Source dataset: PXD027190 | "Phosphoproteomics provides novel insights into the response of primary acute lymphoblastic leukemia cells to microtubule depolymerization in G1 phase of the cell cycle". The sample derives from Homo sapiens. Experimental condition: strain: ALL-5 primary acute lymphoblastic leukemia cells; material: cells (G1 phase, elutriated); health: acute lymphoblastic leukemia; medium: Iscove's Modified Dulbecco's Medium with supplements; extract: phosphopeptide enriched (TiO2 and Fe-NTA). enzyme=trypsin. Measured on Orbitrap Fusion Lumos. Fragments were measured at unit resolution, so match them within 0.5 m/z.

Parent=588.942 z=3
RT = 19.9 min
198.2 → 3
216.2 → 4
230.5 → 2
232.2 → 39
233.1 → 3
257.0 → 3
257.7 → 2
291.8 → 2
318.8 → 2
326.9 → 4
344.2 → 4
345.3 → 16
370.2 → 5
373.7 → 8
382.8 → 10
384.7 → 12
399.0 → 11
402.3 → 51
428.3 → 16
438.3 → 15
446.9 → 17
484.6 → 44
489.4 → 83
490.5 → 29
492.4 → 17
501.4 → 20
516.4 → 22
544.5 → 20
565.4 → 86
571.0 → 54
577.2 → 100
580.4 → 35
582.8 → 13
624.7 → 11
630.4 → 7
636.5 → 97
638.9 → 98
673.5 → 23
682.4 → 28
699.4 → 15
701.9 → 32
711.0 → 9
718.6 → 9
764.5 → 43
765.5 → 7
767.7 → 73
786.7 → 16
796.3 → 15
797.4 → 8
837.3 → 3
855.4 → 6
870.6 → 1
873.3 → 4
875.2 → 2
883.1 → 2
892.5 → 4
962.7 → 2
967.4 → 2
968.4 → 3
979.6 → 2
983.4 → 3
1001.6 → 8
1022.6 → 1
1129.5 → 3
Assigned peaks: y2 +GR 232.2, y3 +I 345.3, y4 +G 402.3, y5 +S 489.4, y6 +F 636.5, y6 2+ 318.8, y7 +Q 764.5, y7 2+ 382.8, y8 +Q 892.5, y8 2+ 446.9, y9 +S 979.6, y11 2+ +SS 577.2, b4 699.4, b6 +SS 873.3, b7 2+ +Q 501.4, b8 +Q 1129.5, b8 2+ 565.4, b9 2+ +F 638.9, b11 2+ +SG 711.0, b12 2+ +I 767.7, b13 2+ +G 796.3, b6-H2O 855.4, b7-H2O 2+ 492.4, b8-H3PO4 2+ 516.4, b10-H2O 2+ 673.5, b11-H2O 2+ 701.9, b12-H3PO4 2+ 718.6, b10 2+ or b4-NH3 682.4, y7 isotope 765.5
Peptide: (tmt)-SS(ph)QSSSQQFSGIGR
Match probability: 60%
Alternatives: (tmt)-S(ph)SQSSSQQFSGIGR [30%]; (tmt)-SSQS(ph)SSQQFSGIGR [5%]
These differ only in where the modification sits.
Protein match: Probable ATP-dependent RNA helicase DDX17 (DDX17, Q92841)
Residues: 671-684